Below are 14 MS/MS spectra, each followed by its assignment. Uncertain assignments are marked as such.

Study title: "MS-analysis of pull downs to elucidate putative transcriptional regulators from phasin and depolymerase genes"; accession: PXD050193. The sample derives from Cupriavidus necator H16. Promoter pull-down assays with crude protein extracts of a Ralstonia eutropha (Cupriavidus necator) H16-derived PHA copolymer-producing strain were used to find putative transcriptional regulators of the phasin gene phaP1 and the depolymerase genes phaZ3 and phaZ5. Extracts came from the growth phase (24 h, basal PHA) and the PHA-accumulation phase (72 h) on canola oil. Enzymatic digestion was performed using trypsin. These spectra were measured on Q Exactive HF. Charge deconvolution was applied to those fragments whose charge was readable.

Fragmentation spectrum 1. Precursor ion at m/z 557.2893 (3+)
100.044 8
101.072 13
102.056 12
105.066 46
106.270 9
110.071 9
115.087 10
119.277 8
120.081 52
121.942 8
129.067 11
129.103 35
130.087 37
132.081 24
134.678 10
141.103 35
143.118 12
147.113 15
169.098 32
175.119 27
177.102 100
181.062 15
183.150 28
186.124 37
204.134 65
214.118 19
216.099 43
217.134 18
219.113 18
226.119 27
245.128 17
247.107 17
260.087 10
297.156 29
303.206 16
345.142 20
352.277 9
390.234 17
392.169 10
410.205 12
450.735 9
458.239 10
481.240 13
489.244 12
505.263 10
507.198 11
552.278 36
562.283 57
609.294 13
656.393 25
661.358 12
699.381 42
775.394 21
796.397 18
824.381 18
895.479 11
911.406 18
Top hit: no peptide assigned

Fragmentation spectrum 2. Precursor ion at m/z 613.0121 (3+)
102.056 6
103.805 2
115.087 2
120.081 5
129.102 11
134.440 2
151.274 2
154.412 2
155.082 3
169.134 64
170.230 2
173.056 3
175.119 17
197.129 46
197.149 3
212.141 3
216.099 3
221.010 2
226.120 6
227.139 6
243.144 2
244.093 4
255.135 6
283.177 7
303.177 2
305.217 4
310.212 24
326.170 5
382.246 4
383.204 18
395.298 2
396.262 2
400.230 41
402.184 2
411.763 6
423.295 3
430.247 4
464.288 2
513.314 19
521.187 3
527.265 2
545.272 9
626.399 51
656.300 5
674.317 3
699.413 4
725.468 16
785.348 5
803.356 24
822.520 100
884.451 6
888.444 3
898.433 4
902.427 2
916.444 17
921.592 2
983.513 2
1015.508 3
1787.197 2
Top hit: (+26.02)-AGKFDEEIVPVLIPQR [90%]
Cleavages seen: 14 of 15
Organism: Cupriavidus necator
Peaks accounted for:
102.056 6 imm(E)
103.805 2 ?
115.087 2 ?
120.081 5 imm(F)
129.102 11 ?
134.440 2 ?
151.274 2 ?
154.412 2 ?
155.082 3 b2
169.134 64 int(VP-CO)
170.230 2 ?
173.056 3 ?
175.119 17 y1
197.129 46 int(VP)
197.149 3 ?
212.141 3 ?
216.099 3 ?
221.010 2 ?
226.120 6 int(PQ)
227.139 6 ?
243.144 2 ?
244.093 4 ?
255.135 6 ?
283.177 7 b3
303.177 2 y2
305.217 4 ?
310.212 24 int(IVP)
326.170 5 ?
382.246 4 ?
383.204 18 y3-NH3
395.298 2 ?
396.262 2 ?
400.230 41 y3
402.184 2 b7(2+)
411.763 6 y7(2+)
423.295 3 int(PVLI)
430.247 4 b4
464.288 2 ?
513.314 19 y4
521.187 3 int(FDEE)
527.265 2 b5-H2O
545.272 9 b5
626.399 51 y5
656.300 5 b6-H2O
674.317 3 b6
699.413 4 ?
725.468 16 y6
785.348 5 b7-H2O
803.356 24 b7
822.520 100 y7
884.451 6 ?
888.444 3 a8
898.433 4 b8-H2O
902.427 2 ?
916.444 17 b8
921.592 2 y8
983.513 2 ?
1015.508 3 b9
1787.197 2 ?

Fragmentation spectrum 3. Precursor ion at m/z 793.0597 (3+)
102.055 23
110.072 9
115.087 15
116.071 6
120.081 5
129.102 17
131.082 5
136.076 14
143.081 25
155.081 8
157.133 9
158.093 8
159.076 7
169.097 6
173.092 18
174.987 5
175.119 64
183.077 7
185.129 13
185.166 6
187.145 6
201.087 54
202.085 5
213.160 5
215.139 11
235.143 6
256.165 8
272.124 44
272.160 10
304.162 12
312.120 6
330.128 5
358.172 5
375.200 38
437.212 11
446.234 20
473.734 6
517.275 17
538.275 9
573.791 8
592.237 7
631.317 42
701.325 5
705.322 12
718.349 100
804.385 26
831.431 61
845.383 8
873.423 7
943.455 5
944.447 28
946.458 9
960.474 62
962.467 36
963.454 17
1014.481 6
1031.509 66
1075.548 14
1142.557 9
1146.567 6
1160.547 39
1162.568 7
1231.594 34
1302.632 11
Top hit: M(+31.99)NKGELVSAIAAEAELSNAAAER [75%]
Peaks accounted for:
102.055 23 imm(E)
110.072 9 ?
115.087 15 int(AA-CO)
116.071 6 ?
120.081 5 ?
129.102 17 ?
131.082 5 int(SA-CO)
136.076 14 ?
143.081 25 int(AA)
155.081 8 ?
157.133 9 int(AI-CO)
158.093 8 y1-NH3
159.076 7 int(SA)
169.097 6 ?
173.092 18 int(AE-CO)
174.987 5 ?
175.119 64 y1
183.077 7 int(AE-H2O)
185.129 13 int(AI)
185.166 6 int(LV-CO)
187.145 6 ?
201.087 54 int(AE)
202.085 5 ?
213.160 5 int(LV)
215.139 11 ?
235.143 6 ?
256.165 8 int(AIA)
272.124 44 int(AAE)
272.160 10 int(SAI)
304.162 12 y2
312.120 6 int(EAE-H2O)
330.128 5 int(EAE)
358.172 5 y3-NH3
375.200 38 y3
437.212 11 b8-H2O(2+)
446.234 20 y4
473.734 6 ?
517.275 17 y5
538.275 9 b10(2+)
573.791 8 b11(2+)
592.237 7 b5
631.317 42 y6
701.325 5 y7-NH3
705.322 12 b6
718.349 100 y7
804.385 26 b7
831.431 61 y8
845.383 8 ?
873.423 7 b8-H2O
943.455 5 y9-NH3
944.447 28 b9-H2O
946.458 9 ?
960.474 62 y9
962.467 36 b9
963.454 17 ?
1014.481 6 y10-NH3
1031.509 66 y10
1075.548 14 b10
1142.557 9 y11-H2O
1146.567 6 b11
1160.547 39 y11
1162.568 7 ?
1231.594 34 y12
1302.632 11 y13

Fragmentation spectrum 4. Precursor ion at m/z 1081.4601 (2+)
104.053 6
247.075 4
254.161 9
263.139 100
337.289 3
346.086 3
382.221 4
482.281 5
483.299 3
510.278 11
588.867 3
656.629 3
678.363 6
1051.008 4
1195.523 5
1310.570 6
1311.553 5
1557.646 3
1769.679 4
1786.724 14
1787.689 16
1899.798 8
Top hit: RPQQPASN(-17.03)GFEDMDDDIPF [35%]
Peaks accounted for:
104.053 6 imm(M)
247.075 4 int(DM)
254.161 9 b2
263.139 100 y2
337.289 3 ?
346.086 3 int(DDD)
382.221 4 b3
482.281 5 a4
483.299 3 ?
510.278 11 b4
588.867 3 ?
656.629 3 ?
678.363 6 b6
1051.008 4 ?
1195.523 5 ?
1310.570 6 b12
1311.553 5 ?
1557.646 3 ?
1769.679 4 b16-NH3
1786.724 14 b16
1787.689 16 ?
1899.798 8 b17

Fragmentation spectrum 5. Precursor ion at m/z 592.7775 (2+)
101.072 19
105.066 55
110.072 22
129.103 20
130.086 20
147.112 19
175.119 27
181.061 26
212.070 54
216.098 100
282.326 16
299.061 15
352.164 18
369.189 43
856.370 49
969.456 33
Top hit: SQIAC(+57.02)QQPN(-17.03)R [40%]
Peaks accounted for:
101.072 19 imm(Q)
105.066 55 ?
110.072 22 ?
129.103 20 ?
130.086 20 ?
147.112 19 ?
175.119 27 y1
181.061 26 ?
212.070 54 ?
216.098 100 b2
282.326 16 ?
299.061 15 ?
352.164 18 y3-NH3
369.189 43 y3
856.370 49 y7
969.456 33 y8

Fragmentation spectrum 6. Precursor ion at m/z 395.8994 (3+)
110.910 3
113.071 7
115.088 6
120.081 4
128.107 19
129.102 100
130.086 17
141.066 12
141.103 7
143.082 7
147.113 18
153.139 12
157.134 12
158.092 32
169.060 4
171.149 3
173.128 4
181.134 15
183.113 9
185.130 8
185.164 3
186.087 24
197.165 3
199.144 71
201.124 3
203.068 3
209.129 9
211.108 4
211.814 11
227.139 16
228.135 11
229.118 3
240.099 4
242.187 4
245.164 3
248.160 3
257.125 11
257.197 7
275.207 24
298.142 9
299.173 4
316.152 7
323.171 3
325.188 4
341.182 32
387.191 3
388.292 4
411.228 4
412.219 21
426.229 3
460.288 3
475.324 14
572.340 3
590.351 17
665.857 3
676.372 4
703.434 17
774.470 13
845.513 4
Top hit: (+42.01)-ALNAALDSIKK [85%]
Cleavages seen: 9 of 10
Organism: Cupriavidus necator
Peaks accounted for:
110.910 3 ?
113.071 7 ?
115.088 6 int(AA-CO)
120.081 4 ?
128.107 19 ?
129.102 100 y1-H2O
130.086 17 y1-NH3
141.066 12 ?
141.103 7 ?
143.082 7 int(AA)
147.113 18 y1
153.139 12 ?
157.134 12 int(AL-CO)
158.092 32 int(NA-CO)
169.060 4 ?
171.149 3 ?
173.128 4 int(SI-CO)
181.134 15 ?
183.113 9 int(SI-H2O)
185.130 8 int(AL)
185.164 3 ?
186.087 24 int(NA)
197.165 3 ?
199.144 71 a2
201.124 3 int(SI)
203.068 3 int(DS)
209.129 9 b2-H2O
211.108 4 ?
211.814 11 ?
227.139 16 b2
228.135 11 int(LN)
229.118 3 int(LD)
240.099 4 ?
242.187 4 int(IK)
245.164 3 ?
248.160 3 ?
257.125 11 int(NAA)
257.197 7 y2-H2O
275.207 24 y2
298.142 9 int(LDS-H2O)
299.173 4 int(LNA)
316.152 7 int(LDS)
323.171 3 b3-H2O
325.188 4 ?
341.182 32 b3
387.191 3 ?
388.292 4 y3
411.228 4 ?
412.219 21 b4
426.229 3 ?
460.288 3 ?
475.324 14 y4
572.340 3 y5-H2O
590.351 17 y5
665.857 3 ?
676.372 4 ?
703.434 17 y6
774.470 13 y7
845.513 4 y8

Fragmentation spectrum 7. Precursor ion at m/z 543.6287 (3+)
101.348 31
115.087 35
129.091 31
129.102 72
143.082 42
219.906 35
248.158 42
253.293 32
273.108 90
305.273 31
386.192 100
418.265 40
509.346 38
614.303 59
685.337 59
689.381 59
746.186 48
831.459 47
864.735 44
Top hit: (+42.01)-TELIDAIAAGVDGLTK [85%]
Cleavages seen: 8 of 15
Organism: Cupriavidus necator
Peaks accounted for:
101.348 31 ?
115.087 35 int(AA-CO)
129.091 31 ?
129.102 72 y1-H2O
143.082 42 int(AA)
219.906 35 ?
248.158 42 y2
253.293 32 ?
273.108 90 b2
305.273 31 ?
386.192 100 b3
418.265 40 y4
509.346 38 ?
614.303 59 b5
685.337 59 b6
689.381 59 y7
746.186 48 ?
831.459 47 y9
864.735 44 ?

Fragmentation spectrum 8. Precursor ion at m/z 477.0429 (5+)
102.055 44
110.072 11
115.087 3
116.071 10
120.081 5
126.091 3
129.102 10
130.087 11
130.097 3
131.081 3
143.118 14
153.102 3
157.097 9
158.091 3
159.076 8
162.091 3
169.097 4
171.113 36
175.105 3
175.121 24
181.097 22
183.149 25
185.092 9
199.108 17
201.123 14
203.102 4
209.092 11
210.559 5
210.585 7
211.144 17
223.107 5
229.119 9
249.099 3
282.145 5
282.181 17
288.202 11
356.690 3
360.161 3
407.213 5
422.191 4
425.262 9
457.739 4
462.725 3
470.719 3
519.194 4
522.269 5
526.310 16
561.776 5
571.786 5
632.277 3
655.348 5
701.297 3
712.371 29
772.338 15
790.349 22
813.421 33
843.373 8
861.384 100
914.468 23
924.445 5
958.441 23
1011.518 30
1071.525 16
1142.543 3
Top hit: (+42.01)-SHDHLSAAPLAVEPTTGETHLR [90%]
Cleavages seen: 17 of 21
Organism: Cupriavidus necator
Peaks accounted for:
102.055 44 a1
110.072 11 imm(H)
115.087 3 ?
116.071 10 ?
120.081 5 ?
126.091 3 ?
129.102 10 ?
130.087 11 ?
130.097 3 ?
131.081 3 int(SA-CO)
143.118 14 int(AV-CO)
153.102 3 ?
157.097 9 ?
158.091 3 y1-NH3
159.076 8 int(SA)
162.091 3 ?
169.097 4 int(AP)
171.113 36 int(AV)
175.105 3 ?
175.121 24 y1
181.097 22 int(PT-H2O)
183.149 25 int(PL-CO)
185.092 9 int(TT-H2O)
199.108 17 int(PT)
201.123 14 int(LS)
203.102 4 int(TT)
209.092 11 ?
210.559 5 ?
210.585 7 ?
211.144 17 int(PL)
223.107 5 ?
229.119 9 int(VE)
249.099 3 b2-H2O
282.145 5 ?
282.181 17 int(APL)
288.202 11 y2
356.690 3 y6(2+)
360.161 3 b6(2+)
407.213 5 y7(2+)
422.191 4 b8-H2O(2+)
425.262 9 y3
457.739 4 y8(2+)
462.725 3 ?
470.719 3 b9-H2O(2+)
519.194 4 b4
522.269 5 ?
526.310 16 y4
561.776 5 y10-H2O(2+)
571.786 5 b11(2+)
632.277 3 b5
655.348 5 y5
701.297 3 b6-H2O
712.371 29 y6
772.338 15 b7-H2O
790.349 22 b7
813.421 33 y7
843.373 8 b8-H2O
861.384 100 b8
914.468 23 y8
924.445 5 ?
958.441 23 b9
1011.518 30 y9
1071.525 16 b10
1142.543 3 b11

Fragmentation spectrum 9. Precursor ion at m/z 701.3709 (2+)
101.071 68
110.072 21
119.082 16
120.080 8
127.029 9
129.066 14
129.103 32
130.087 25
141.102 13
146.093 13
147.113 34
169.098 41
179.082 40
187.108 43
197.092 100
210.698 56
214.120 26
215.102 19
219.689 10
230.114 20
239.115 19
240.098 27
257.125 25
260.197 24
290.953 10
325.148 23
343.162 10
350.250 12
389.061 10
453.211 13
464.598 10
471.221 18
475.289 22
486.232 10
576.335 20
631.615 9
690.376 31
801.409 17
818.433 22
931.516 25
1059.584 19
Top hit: (+42.01)-ATQQLQNTSQLK [85%]
Cleavages seen: 9 of 11
Organism: Cupriavidus necator
Peaks accounted for:
101.071 68 imm(Q)
110.072 21 ?
119.082 16 ?
120.080 8 ?
127.029 9 ?
129.066 14 ?
129.103 32 y1-H2O
130.087 25 y1-NH3
141.102 13 ?
146.093 13 ?
147.113 34 y1
169.098 41 ?
179.082 40 ?
187.108 43 a2
197.092 100 b2-H2O
210.698 56 ?
214.120 26 ?
215.102 19 b2
219.689 10 ?
230.114 20 int(TQ)
239.115 19 ?
240.098 27 ?
257.125 25 int(QQ)
260.197 24 y2
290.953 10 ?
325.148 23 b3-H2O
343.162 10 b3
350.250 12 ?
389.061 10 ?
453.211 13 b4-H2O
464.598 10 ?
471.221 18 b4
475.289 22 y4
486.232 10 ?
576.335 20 y5
631.615 9 ?
690.376 31 y6
801.409 17 y7-NH3
818.433 22 y7
931.516 25 y8
1059.584 19 y9

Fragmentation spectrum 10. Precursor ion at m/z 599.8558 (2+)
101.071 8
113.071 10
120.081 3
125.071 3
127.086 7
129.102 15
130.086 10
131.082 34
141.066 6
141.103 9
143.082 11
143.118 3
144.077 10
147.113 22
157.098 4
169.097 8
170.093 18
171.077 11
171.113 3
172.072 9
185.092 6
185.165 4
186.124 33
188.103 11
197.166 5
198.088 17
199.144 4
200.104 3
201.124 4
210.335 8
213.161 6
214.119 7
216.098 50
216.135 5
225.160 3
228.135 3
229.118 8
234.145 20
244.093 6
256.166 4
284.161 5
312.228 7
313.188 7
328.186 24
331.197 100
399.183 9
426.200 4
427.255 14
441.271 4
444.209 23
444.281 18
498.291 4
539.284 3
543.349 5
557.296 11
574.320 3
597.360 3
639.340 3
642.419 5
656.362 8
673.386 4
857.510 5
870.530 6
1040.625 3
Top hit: (+57.02)-TGLDLVVIPSK [75%]
Peaks accounted for:
101.071 8 ?
113.071 10 ?
120.081 3 ?
125.071 3 ?
127.086 7 ?
129.102 15 y1-H2O
130.086 10 y1-NH3
131.082 34 a1
141.066 6 ?
141.103 9 ?
143.082 11 ?
143.118 3 int(GL-CO)
144.077 10 ?
147.113 22 y1
157.098 4 int(PS-CO)
169.097 8 ?
170.093 18 ?
171.077 11 ?
171.113 3 int(GL)
172.072 9 ?
185.092 6 int(PS)
185.165 4 int(LV-CO)
186.124 33 ?
188.103 11 a2
197.166 5 ?
198.088 17 b2-H2O
199.144 4 int(VV)
200.104 3 ?
201.124 4 int(LD-CO)
210.335 8 ?
213.161 6 int(LV)
214.119 7 ?
216.098 50 b2
216.135 5 y2-H2O
225.160 3 ?
228.135 3 ?
229.118 8 int(LD)
234.145 20 y2
244.093 6 ?
256.166 4 ?
284.161 5 ?
312.228 7 int(LVV)
313.188 7 y3-H2O
328.186 24 int(DLV)
331.197 100 y3
399.183 9 ?
426.200 4 b4-H2O
427.255 14 y4-NH3
441.271 4 int(LDLV)
444.209 23 b4
444.281 18 y4
498.291 4 ?
539.284 3 b5-H2O
543.349 5 y5
557.296 11 b5
574.320 3 ?
597.360 3 ?
639.340 3 ?
642.419 5 y6
656.362 8 b6
673.386 4 ?
857.510 5 ?
870.530 6 y8
1040.625 3 ?

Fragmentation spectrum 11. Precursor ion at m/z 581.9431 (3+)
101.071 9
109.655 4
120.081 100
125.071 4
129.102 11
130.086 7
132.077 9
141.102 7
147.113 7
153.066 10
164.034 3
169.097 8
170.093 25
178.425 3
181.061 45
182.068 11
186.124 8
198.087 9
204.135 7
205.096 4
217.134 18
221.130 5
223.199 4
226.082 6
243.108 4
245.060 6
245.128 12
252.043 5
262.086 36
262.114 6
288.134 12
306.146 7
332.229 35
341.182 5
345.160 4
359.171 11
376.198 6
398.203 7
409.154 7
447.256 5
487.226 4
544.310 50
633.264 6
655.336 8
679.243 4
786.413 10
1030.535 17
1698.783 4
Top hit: NM(+15.99)FGTFPFNQPDK(+57.02)K [75%]
Peaks accounted for:
101.071 9 imm(Q)
109.655 4 ?
120.081 100 imm(F)
125.071 4 ?
129.102 11 y1-H2O
130.086 7 y1-NH3
132.077 9 ?
141.102 7 ?
147.113 7 y1
153.066 10 ?
164.034 3 ?
169.097 8 ?
170.093 25 ?
178.425 3 ?
181.061 45 ?
182.068 11 ?
186.124 8 ?
198.087 9 b2-CH4SO
204.135 7 ?
205.096 4 int(FG)
217.134 18 int(FP-CO)
221.130 5 ?
223.199 4 ?
226.082 6 ?
243.108 4 int(NQ)
245.060 6 b2-NH3
245.128 12 int(FP)
252.043 5 ?
262.086 36 b2
262.114 6 ?
288.134 12 int(FGT-H2O)
306.146 7 int(FGT)
332.229 35 y2
341.182 5 ?
345.160 4 ?
359.171 11 int(PFN)
376.198 6 ?
398.203 7 int(PDK(+57.02))
409.154 7 b3
447.256 5 y3
487.226 4 ?
544.310 50 y4
633.264 6 ?
655.336 8 y5-NH3
679.243 4 ?
786.413 10 y6
1030.535 17 y8
1698.783 4 ?

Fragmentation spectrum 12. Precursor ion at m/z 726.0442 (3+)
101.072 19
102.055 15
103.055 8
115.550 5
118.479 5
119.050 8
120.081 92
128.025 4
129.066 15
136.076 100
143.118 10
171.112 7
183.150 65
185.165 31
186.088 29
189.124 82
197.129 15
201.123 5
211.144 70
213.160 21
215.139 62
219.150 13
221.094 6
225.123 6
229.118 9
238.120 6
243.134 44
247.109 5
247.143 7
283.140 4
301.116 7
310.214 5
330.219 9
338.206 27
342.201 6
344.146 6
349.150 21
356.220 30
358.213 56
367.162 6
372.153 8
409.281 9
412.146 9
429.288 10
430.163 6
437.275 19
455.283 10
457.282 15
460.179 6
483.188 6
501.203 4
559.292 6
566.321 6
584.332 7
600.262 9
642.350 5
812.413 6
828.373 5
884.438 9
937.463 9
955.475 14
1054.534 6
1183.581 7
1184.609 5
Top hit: EILVEN(+0.98)GQAVEYGQPLFVIG [75%]; else EILVENGQ(+0.98)AVEYGQPLFVIG [10%]
Localization is not certain.
Organism: Cupriavidus necator
Peaks accounted for (top candidate):
101.072 19 imm(Q)
102.055 15 a1
103.055 8 ?
115.550 5 ?
118.479 5 ?
119.050 8 ?
120.081 92 imm(F)
128.025 4 ?
129.066 15 ?
136.076 100 imm(Y)
143.118 10 ?
171.112 7 y2-H2O
183.150 65 int(PL-CO)
185.165 31 int(LV-CO)
186.088 29 int(GQ)
189.124 82 y2
197.129 15 ?
201.123 5 int(VE-CO)
211.144 70 int(PL)
213.160 21 int(LV)
215.139 62 a2
219.150 13 int(FV-CO)
221.094 6 int(YG)
225.123 6 b2-H2O
229.118 9 int(VE)
238.120 6 ?
243.134 44 b2
247.109 5 ?
247.143 7 int(FV)
283.140 4 int(GQP)
301.116 7 int(N(+0.98)GQ)
310.214 5 ?
330.219 9 ?
338.206 27 b3-H2O
342.201 6 int(LVE)
344.146 6 int(VEN(+0.98))
349.150 21 int(YGQ)
356.220 30 b3
358.213 56 int(PLF)
367.162 6 ?
372.153 8 int(N(+0.98)GQA)
409.281 9 ?
412.146 9 ?
429.288 10 ?
430.163 6 ?
437.275 19 b4-H2O
455.283 10 b4
457.282 15 int(PLFV)
460.179 6 ?
483.188 6 ?
501.203 4 ?
559.292 6 ?
566.321 6 b5-H2O
584.332 7 b5
600.262 9 ?
642.350 5 ?
812.413 6 ?
828.373 5 ?
884.438 9 b8
937.463 9 b9-H2O
955.475 14 b9
1054.534 6 b10
1183.581 7 b11
1184.609 5 ?

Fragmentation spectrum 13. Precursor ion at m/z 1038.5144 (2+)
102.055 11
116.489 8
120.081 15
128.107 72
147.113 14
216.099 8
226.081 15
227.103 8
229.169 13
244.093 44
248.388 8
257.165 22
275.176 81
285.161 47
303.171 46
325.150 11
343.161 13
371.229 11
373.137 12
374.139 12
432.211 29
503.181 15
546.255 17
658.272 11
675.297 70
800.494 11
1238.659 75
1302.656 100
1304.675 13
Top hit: (+42.01)-LFENEVPEM(+15.99)EQGLLEIK [35%]
Peaks accounted for:
102.055 11 imm(E)
116.489 8 ?
120.081 15 imm(F)
128.107 72 a1
147.113 14 y1
216.099 8 int(EN-CO)
226.081 15 int(EN-H2O)
227.103 8 int(PE)
229.169 13 ?
244.093 44 int(EN)
248.388 8 ?
257.165 22 ?
275.176 81 a2
285.161 47 b2-H2O
303.171 46 b2
325.150 11 int(NEV-H2O)
343.161 13 int(NEV)
371.229 11 y3-H2O
373.137 12 int(ENE)
374.139 12 int(PEM(+15.99))
432.211 29 b3
503.181 15 int(PEM(+15.99)E)
546.255 17 b4
658.272 11 b5-NH3
675.297 70 b5
800.494 11 y7
1238.659 75 y11-CH4SO
1302.656 100 y11
1304.675 13 ?

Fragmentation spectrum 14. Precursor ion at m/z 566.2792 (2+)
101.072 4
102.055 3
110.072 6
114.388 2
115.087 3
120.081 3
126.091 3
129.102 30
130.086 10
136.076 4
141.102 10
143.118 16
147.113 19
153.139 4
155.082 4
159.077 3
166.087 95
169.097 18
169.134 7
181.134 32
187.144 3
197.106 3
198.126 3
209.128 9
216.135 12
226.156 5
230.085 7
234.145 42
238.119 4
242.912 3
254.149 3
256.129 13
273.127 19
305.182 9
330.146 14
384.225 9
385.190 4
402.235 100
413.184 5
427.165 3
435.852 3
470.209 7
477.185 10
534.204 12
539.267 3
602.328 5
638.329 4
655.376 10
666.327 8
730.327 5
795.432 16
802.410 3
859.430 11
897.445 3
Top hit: (+42.01)-VMGM(+15.99)GPVPASK [90%]
Cleavages seen: 8 of 10
Organism: Cupriavidus necator
Peaks accounted for:
101.072 4 ?
102.055 3 ?
110.072 6 ?
114.388 2 ?
115.087 3 ?
120.081 3 ?
126.091 3 ?
129.102 30 y1-H2O
130.086 10 y1-NH3
136.076 4 ?
141.102 10 int(PA-CO)
143.118 16 ?
147.113 19 y1
153.139 4 ?
155.082 4 int(GP)
159.077 3 int(AS)
166.087 95 ?
169.097 18 int(PA)
169.134 7 ?
181.134 32 ?
187.144 3 ?
197.106 3 ?
198.126 3 ?
209.128 9 ?
216.135 12 y2-H2O
226.156 5 ?
230.085 7 ?
234.145 42 y2
238.119 4 int(PAS-H2O)
242.912 3 ?
254.149 3 int(GPV)
256.129 13 int(PAS)
273.127 19 b2
305.182 9 y3
330.146 14 b3
384.225 9 y4-H2O
385.190 4 ?
402.235 100 y4
413.184 5 b4-CH4SO
427.165 3 ?
435.852 3 ?
470.209 7 b5-CH4SO
477.185 10 b4
534.204 12 b5
539.267 3 ?
602.328 5 ?
638.329 4 ?
655.376 10 y7
666.327 8 b7-CH4SO
730.327 5 b7
795.432 16 y9-CH4SO
802.410 3 y8
859.430 11 y9
897.445 3 ?